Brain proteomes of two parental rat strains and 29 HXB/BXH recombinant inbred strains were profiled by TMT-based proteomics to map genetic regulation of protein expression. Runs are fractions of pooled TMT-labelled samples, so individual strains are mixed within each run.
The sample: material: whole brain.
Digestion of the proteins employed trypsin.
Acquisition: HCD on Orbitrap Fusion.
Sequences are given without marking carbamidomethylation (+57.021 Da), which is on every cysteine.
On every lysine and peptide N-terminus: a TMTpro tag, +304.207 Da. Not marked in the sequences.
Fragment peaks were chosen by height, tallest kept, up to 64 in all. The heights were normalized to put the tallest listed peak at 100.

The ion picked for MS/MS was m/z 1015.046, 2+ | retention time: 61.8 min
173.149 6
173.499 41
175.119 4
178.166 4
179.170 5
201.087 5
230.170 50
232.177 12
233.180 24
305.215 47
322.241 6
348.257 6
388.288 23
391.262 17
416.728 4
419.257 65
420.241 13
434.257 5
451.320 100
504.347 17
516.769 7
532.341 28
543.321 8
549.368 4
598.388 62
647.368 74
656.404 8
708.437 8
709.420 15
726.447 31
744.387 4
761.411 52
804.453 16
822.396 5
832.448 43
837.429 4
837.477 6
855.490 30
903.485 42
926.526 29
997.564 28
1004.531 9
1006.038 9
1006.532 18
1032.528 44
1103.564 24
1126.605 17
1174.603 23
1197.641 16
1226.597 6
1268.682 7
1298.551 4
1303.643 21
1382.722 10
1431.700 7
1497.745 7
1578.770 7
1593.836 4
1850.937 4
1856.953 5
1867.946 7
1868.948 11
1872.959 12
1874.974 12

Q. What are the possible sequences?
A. NLDNAAEAAEQFK (99%)

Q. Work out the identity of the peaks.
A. 451.320 -> y1+, 598.388 -> y2+, 726.447 -> y3+, 855.490 -> y4+, 926.526 -> y5+, 997.564 -> y6+, 1126.605 -> y7+, 1197.641 -> y8+, 1268.682 -> y9+, 1382.722 -> y10+, 1497.745 -> y11+, 419.257 -> b1+, 532.341 -> b2+, 647.368 -> b3+, 761.411 -> b4+, 832.448 -> b5+, 903.485 -> b6+, 1032.528 -> b7+, 1103.564 -> b8+, 1174.603 -> b9+, 1303.643 -> b10+, 1431.700 -> b11+, 1578.770 -> b12+, 708.437 -> y3-H2O+, 709.420 -> y3-NH3+, 837.477 -> y4-H2O+, 744.387 -> b4-NH3+, 391.262 -> a1+, 504.347 -> a2+, 804.453 -> a5+, 1004.531 -> a7+, 1006.038 -> precursor-H2O++, 1006.532 -> precursor-NH3++, 201.087 -> internal-AE, 305.215 -> whole tag

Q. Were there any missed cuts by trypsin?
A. None were missed.

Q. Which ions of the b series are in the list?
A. b1, b2, b3, b4, b5, b6, b7, b8, b9, b10, b11 and b12.

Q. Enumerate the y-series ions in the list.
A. y1, y2, y3, y4, y5, y6, y7, y8, y9, y10 and y11.